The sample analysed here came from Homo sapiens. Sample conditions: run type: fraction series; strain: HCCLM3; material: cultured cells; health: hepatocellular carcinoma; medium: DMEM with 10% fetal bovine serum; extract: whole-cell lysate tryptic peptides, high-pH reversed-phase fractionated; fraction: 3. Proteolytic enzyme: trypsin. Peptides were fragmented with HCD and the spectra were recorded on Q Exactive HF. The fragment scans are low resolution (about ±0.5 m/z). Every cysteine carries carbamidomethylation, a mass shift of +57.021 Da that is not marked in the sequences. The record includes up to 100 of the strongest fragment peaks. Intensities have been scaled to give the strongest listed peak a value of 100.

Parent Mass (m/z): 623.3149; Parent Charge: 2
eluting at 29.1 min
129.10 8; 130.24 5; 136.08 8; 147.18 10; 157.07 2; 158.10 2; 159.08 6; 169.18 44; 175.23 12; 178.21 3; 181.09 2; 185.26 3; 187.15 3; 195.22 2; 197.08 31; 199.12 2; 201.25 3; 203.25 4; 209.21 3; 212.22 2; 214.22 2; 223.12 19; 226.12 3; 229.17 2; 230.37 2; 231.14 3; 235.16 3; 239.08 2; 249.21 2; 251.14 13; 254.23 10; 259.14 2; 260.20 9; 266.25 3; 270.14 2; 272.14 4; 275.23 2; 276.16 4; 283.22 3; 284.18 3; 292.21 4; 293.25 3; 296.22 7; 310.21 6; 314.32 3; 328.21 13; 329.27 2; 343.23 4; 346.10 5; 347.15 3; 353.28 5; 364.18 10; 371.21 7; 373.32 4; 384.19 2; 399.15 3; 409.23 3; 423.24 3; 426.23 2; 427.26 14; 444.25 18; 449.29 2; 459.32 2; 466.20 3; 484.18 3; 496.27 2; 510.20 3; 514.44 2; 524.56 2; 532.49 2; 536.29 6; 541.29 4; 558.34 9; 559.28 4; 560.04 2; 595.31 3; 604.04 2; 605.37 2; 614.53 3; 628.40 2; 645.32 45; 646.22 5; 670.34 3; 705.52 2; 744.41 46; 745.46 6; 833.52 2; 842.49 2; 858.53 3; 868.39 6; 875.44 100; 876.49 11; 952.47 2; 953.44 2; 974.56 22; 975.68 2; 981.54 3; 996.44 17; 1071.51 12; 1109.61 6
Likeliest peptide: SSPVMVSNPATR
ID confidence: confident, 99%
Modified residues: none
Elemental formula: C51H88N16O18S
Monoisotopic mass: 1244.6183 Da
Mass error: -2.5 ppm
Share of listed intensity explained: 51%
Source protein: Host cell factor 1 (HCFC1, P51610)
Position in protein: 597-608
Measured neutral mass: 1244.615 Da
Peptide ends: one end was not made by the enzyme
Assigned peaks: a(2) (147.18), y(1) or b(2) (175.23), b(3)-H2O (254.23), y(2)-NH3 (259.14), b(3) (272.14), y(2) (276.16), a(4) (343.23), b(4)-H2O (353.28), b(4) (371.21), y(4)-H2O (426.23), y(4)-NH3 (427.26), y(4) (444.25), b(5)-H2O (484.18), y(5)-NH3 (541.29), y(5) (558.34), y(5) M+1 (559.28), y(6) (645.32), y(6) M+1 (646.22), b(7)-H2O (670.34), y(7) (744.41), y(7) M+1 (745.46), y(8) (875.44), y(8) M+1 (876.49), b(10)-H2O (952.47), b(10)-NH3 (953.44), y(9) (974.56), y(9) M+1 (975.68), b(11) or y(10) (1071.51)